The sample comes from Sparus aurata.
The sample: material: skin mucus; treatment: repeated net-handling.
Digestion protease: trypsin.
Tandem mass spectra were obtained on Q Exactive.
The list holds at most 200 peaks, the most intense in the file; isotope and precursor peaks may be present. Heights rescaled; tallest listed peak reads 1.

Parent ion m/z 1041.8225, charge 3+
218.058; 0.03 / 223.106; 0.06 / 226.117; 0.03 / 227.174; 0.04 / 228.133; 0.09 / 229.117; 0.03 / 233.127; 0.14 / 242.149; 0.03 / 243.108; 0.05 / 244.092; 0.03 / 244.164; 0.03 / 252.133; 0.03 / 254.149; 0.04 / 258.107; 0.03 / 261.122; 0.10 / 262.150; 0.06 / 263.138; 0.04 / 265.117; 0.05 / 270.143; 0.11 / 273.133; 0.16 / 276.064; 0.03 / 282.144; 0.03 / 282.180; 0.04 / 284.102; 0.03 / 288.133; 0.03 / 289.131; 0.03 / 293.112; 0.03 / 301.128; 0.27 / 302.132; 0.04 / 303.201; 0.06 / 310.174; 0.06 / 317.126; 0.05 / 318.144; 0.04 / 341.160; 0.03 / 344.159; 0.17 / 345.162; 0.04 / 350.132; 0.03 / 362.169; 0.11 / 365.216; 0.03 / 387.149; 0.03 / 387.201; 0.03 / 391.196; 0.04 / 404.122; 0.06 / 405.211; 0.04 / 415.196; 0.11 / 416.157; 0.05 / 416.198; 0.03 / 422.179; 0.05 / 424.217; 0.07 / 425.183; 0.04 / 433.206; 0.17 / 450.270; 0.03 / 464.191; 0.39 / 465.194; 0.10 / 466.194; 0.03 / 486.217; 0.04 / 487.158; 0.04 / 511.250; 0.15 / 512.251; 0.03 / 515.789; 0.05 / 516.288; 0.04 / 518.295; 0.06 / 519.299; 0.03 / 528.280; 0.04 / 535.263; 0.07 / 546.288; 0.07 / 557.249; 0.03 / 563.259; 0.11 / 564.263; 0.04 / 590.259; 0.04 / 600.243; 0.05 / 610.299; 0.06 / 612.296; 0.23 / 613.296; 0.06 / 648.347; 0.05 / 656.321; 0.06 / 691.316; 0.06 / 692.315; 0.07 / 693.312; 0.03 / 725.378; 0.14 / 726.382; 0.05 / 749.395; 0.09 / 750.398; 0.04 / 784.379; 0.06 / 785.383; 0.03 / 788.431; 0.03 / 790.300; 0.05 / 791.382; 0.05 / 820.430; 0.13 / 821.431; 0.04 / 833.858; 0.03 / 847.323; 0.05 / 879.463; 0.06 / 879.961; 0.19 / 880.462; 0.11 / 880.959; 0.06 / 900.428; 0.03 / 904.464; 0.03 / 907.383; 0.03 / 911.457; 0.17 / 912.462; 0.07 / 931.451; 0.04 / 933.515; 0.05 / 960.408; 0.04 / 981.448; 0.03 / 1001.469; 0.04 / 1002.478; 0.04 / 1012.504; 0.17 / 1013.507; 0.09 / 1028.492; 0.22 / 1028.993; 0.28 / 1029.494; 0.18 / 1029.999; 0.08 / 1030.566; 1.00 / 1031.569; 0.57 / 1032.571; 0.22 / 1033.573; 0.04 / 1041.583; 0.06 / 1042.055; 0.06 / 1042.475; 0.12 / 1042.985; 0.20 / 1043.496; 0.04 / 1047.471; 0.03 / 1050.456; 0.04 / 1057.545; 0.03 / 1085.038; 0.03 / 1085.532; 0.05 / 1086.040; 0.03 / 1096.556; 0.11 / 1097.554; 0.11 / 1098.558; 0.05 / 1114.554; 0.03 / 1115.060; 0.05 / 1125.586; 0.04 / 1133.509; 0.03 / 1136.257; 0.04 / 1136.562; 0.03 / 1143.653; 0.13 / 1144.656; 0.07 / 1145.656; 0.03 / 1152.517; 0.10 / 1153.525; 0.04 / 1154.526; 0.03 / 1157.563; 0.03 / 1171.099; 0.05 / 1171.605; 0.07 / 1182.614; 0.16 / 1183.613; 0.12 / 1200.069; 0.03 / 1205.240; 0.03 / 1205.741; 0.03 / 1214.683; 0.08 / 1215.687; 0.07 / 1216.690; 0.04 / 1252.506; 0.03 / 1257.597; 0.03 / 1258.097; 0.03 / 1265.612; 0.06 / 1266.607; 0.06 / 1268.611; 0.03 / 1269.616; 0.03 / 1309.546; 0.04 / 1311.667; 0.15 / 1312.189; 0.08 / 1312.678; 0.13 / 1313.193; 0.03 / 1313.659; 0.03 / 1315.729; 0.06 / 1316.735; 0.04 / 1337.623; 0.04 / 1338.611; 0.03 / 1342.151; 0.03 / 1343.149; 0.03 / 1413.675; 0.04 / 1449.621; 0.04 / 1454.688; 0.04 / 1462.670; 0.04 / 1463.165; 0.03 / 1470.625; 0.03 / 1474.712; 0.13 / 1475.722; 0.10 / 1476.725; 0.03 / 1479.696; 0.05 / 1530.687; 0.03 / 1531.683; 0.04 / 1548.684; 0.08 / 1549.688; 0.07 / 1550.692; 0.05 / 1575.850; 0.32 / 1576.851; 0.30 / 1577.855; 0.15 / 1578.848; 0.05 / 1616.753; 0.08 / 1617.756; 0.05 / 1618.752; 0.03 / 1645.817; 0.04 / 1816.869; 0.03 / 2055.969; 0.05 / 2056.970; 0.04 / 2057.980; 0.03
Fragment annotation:
270.143  b3-H2O
303.201  y3
433.206  b4-H2O
450.270  y4
610.299  y5
981.448  y8
1028.492  y18 2+
1028.993  y18 2+ 13C
1029.494  y18 2+ 13C2
1029.999  y18 2+ 13C3
1050.456  b9-H2O
1085.038  y19 2+
1085.532  y19 2+ 13C
1086.040  y19 2+ 13C2
1152.517  y10
1153.525  y10 13C
1154.526  y10 13C2
1265.612  y11
1266.607  y11 13C
1462.670  y13-NH3
1479.696  y13
1616.753  y14
1617.756  y14 13C
1618.752  y14 13C2
2055.969  y18
2056.970  y18 13C
2057.980  y18 13C2
Potential peptides: {"VTSYC[Carbamidomethyl]DQTLPGWVHDVLGNNWAC[Carbamidomethyl]FVGK": "high"}
Calculated mass: 3122.4379 Da
Precursor error: +2.5 ppm
Intensity explained: 13%
Species: Sparus aurata
Order not shown by the fragments: V1-T8, P10-V13, D15-V16, G18-N19, N20-A22, V25-K27